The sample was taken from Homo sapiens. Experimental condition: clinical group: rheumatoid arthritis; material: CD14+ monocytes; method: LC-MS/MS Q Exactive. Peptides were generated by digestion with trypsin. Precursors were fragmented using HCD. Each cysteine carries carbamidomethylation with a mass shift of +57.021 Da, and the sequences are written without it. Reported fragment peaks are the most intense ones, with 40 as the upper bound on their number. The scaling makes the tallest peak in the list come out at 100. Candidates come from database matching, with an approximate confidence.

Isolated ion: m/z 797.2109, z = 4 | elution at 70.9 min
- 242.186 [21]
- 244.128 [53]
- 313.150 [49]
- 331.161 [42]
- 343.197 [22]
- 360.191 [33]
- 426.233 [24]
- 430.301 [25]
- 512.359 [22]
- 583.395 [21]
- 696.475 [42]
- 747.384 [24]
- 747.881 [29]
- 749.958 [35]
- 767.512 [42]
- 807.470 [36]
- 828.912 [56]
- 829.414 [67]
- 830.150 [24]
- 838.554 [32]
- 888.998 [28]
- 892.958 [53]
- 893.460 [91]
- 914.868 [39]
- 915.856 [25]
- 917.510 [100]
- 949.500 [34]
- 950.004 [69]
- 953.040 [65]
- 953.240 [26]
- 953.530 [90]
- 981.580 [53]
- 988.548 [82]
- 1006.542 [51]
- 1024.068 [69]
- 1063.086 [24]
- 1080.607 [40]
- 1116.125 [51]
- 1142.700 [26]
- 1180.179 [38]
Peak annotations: 430.301 [y4], 1142.700 [y10], 749.958 [y13++], 807.470 [y14++], 888.998 [y15++], 917.510 [y16++], 988.548 [y18++], 1024.068 [y19++], 1080.607 [y20++], 1116.125 [y21++], 1180.179 [y22++], 914.868 [y26+++], 981.580 [y28+++], 244.128 [b3], 331.161 [b4], 242.186 [y2-H2O], 313.150 [b4-H2O], 426.233 [b5-H2O], 950.004 [b20-NH3++], 343.197 [internal SLAA]
Hits:
#1 SGVSLAALKKALAAAGYDVEKNNSRIKLGLK, near certain, 99%
Modified residues: none
Molecular formula: C141H245N41O42
Calculated monoisotopic mass: 3184.8296 Da
Backbone bonds with an ion: 14 of 30